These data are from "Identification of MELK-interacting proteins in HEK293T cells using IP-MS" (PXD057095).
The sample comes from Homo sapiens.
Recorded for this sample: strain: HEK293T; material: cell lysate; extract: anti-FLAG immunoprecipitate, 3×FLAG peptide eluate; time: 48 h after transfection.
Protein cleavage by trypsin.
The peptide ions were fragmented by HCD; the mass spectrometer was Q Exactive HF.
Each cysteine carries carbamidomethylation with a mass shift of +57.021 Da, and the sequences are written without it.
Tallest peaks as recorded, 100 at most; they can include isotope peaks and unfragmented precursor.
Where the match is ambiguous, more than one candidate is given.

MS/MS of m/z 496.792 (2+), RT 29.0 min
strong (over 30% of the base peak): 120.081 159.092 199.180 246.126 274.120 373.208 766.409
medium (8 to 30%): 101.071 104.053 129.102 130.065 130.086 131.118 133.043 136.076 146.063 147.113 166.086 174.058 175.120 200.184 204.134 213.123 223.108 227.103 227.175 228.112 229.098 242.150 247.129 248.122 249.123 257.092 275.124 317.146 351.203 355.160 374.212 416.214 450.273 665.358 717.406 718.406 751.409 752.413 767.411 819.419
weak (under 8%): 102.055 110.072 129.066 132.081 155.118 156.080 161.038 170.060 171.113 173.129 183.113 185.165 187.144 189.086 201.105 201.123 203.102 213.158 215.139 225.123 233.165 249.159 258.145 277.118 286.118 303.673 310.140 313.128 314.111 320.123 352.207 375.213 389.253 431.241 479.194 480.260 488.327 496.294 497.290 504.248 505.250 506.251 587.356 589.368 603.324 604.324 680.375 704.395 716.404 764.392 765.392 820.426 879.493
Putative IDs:
* LITSQVFGK, probability 0.99
Mods: none
Theoretical neutral mass: 991.5702 Da
Share of listed intensity explained: 33%
Backbone bonds with an ion: 7 of 8
Order taken from the database: S4-Q5
Fragment matches: 101.071 (imm. Q); 120.081 (imm. F); 129.102 (y1-H2O); 130.086 (y1-NH3); 147.113 (y1); 199.180 (a2); 200.184 (a2 iso1); 204.134 (y2); 227.175 (b2); 317.146 (int(TSQ)); 351.203 (y3); 352.207 (y3 iso1); 416.214 (int(TSQV)); 431.241 (y8-H2O^2); 450.273 (y4); 665.358 (y6); 766.409 (y7); 767.411 (y7 iso1); 879.493 (y8)